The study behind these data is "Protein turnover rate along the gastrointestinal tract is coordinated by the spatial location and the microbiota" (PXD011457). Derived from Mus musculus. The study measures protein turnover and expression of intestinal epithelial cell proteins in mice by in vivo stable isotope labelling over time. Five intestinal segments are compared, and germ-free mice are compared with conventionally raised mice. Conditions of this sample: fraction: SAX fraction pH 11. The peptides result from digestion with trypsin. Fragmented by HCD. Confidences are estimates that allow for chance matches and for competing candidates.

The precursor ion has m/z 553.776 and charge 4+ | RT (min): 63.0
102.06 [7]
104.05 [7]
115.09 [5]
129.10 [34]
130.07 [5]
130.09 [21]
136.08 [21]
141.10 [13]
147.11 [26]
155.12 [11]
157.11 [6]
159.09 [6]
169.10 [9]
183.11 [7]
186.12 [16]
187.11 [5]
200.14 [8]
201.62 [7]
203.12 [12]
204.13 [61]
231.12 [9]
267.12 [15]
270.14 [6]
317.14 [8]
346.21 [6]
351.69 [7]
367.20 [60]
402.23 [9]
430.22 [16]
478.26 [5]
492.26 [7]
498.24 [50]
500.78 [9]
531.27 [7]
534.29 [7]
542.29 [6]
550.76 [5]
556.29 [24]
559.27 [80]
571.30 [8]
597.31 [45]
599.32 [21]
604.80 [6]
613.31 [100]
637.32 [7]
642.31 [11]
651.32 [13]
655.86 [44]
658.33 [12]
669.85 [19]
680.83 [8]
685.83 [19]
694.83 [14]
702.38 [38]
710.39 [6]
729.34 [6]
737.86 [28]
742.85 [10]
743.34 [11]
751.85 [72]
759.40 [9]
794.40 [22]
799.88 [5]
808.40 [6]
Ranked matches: {"RC[Carbamidomethyl]IEVTSRDPSSNIVMYGK": "99%"}
Formula: C92H154N28O31S2
Monoisotopic mass: 2211.0776 Da
Bond coverage: 12 of 18
Residues whose order the peaks leave open: R1-C2, T6-S11
Explained peaks:
- y1, 147.11
- y2, 204.13
- y3, 367.20
- y4, 498.24
- y5, 597.31
- y6, 710.39
- b2, 317.14
- b3, 430.22
- b4, 559.27
- b5, 658.33
- b11²⁺, 651.32
- b12²⁺, 694.83
- b13²⁺, 751.85
- b14²⁺, 808.40
- y1-H2O, 129.10
- y1-NH3, 130.09
- y2-H2O, 186.12
- y2-NH3, 187.11
- b9-NH3²⁺, 550.76
- b11-H2O²⁺, 642.31
- b12-H2O²⁺, 685.83
- b13-H2O²⁺, 742.85
- b13-NH3²⁺, 743.34
- b14-NH3²⁺, 799.88
- a3, 402.23
- a4, 531.27
- int. VM-CO, 203.12
- int. VM, 231.12
- immonium E, 102.06
- immonium M, 104.05
- immonium Y, 136.08